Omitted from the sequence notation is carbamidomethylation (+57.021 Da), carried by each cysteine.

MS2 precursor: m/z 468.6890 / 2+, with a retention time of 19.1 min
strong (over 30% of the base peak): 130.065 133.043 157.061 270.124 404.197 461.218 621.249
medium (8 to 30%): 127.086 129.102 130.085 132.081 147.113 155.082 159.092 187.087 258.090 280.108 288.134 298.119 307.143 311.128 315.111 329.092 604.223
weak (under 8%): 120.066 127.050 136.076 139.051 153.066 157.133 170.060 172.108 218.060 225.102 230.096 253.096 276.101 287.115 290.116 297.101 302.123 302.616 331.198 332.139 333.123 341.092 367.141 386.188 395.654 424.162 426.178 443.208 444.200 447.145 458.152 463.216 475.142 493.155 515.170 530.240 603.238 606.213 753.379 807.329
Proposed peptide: EWCGPCK (confidence 0.99)
Modified residues: only the fixed ones | Chemical formula: C39H57N11O12S2 | Monoisotopic mass: 935.3630 Da | Intensity explained: 65% | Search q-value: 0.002 | Source protein: Thioredoxin 1 (trxA, P0AA27) | Neutral mass: 935.363 Da | Specificity: one end was not made by the enzyme
Assignments: int. GP-CO at 127.086 | y1-H2O at 129.102 | y1-NH3 at 130.085 | imm(C(cam)) at 133.043 | y1 at 147.113 | int. GP at 155.082 | imm(W) at 159.092 | int. CG at 218.060 | int. PC-CO at 230.096 | int. PC at 258.090 | a2 at 288.134 | y2-NH3 at 290.116 | b2-H2O at 298.119 | y5-NH3++ at 302.616 | y2 at 307.143 | y5++ at 311.128 | int. CGP at 315.111 | y3-H2O at 386.188 | y6-NH3++ at 395.654 | y3 at 404.197 | y4-H2O at 443.208 | b3-H2O at 458.152 | y4 at 461.218 | int. CGPC at 475.142 | b4-H2O at 515.170 | y5-NH3 at 604.223 | y5 at 621.249 | y6 at 807.329

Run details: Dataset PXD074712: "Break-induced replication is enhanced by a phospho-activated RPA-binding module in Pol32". Organisms in this study: Escherichia coli and Saccharomyces cerevisiae. Protease used: trypsin. The fragmentation method was HCD, and the measurements were made on Orbitrap Exploris 480.